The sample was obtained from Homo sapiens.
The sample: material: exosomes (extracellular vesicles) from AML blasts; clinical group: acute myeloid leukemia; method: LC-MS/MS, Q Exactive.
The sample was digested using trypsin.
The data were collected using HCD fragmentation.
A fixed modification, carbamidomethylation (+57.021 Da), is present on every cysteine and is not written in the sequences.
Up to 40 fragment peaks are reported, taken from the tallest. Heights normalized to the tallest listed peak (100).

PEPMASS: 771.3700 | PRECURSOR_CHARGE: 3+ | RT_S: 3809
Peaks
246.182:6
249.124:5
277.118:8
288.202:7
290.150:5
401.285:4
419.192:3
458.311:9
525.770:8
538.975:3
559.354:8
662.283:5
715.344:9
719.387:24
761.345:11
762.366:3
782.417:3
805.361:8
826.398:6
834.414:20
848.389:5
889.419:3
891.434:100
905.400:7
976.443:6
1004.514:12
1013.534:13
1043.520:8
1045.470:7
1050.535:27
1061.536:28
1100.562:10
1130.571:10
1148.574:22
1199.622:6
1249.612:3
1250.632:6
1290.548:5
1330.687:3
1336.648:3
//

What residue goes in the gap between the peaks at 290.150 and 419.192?
Difference 129.042, in line with glutamate (E) (residue mass 129.043).

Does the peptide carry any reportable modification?
No, none.

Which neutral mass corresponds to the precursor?
Mass (neutral) 2311.088 Da, computed as (m/z − 1.00728) × 3.

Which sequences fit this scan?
{"AAFEQDVSGASTSGLGDCTGLLR": "99%"}

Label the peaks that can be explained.
int. FE-CO (249.124), int. FE (277.118), y2 (288.202), b3 (290.150), y3 (401.285), b4 (419.192), y4 (458.311), y5 (559.354), b6 (662.283), y6 (719.387), b7 (761.345), y7 (834.414), b8 (848.389), y8 (891.434), b9 (905.400), b10 (976.443), y9 (1004.514), y10-H2O (1043.520), b11-H2O (1045.470), y10 (1061.536), y11-H2O (1130.571), y11 (1148.574), y12 (1249.612), b14-H2O (1290.548), y13 (1336.648)

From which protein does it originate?
Semaphorin-6B (SEMA6B, Q9H3T3), residues 561 to 583.

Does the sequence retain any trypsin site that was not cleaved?
Zero.